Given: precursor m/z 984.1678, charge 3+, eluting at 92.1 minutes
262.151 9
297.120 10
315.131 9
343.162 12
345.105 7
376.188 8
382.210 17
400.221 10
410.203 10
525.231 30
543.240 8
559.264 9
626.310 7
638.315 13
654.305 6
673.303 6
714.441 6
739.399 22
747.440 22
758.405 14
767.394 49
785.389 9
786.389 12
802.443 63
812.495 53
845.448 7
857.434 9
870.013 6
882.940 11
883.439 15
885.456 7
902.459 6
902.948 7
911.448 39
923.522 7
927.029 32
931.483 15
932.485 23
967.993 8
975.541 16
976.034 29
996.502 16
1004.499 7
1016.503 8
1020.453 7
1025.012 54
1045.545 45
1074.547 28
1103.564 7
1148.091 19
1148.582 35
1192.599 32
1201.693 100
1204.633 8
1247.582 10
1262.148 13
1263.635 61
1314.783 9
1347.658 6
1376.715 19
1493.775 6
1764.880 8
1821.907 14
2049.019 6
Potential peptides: {"EAGGIDLFVGGIGPD(-18.01)GHIAFNEPGSSLVSR": 0.85}
Modified residues: dehydration on D15
Share of listed intensity explained: 48%
Cleavages seen: 16 of 29
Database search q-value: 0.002
Source protein: Glucosamine-6-phosphate deaminase 2 (GNPDA2, Q8TDQ7)
Protein positions: 127-156
Species: Homo sapiens
Measured neutral mass: 2949.482 Da
Residues the ladder does not order: E1-G4, P14-H17, F20-N21, P23-V28, S29-R30
Matched peaks:
y2 262.151
b4-H2O 297.120
b4 315.131
int GGID 343.162
int DLF 376.188
b5-H2O 410.203
b6-H2O 525.231
b6 543.240
b7-H2O 638.315
b8-H2O 785.389
y8 802.443
y17^2 882.940
y17^2+i 883.439
b9 902.459
y18-NH3^2 902.948
y18^2 911.448
y9 931.483
y19^2 967.993
y20^2 996.502
b11 1016.503
y21^2 1025.012
y22^2 1074.547
y23^2 1148.091
y11 1192.599
y24^2 1204.633
y25^2 1262.148
y12 1263.635
y13 1376.715
y17 1764.880
y18 1821.907
y21 2049.019

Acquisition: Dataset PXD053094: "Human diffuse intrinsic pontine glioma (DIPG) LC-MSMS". Derived from Homo sapiens. The sample: material: anti-Flag immunoprecipitate from whole-cell lysate; extract: Flag affinity pull-down, SDS-PAGE gel bands. Protein cleavage by trypsin. Acquired on Q Exactive HF with HCD.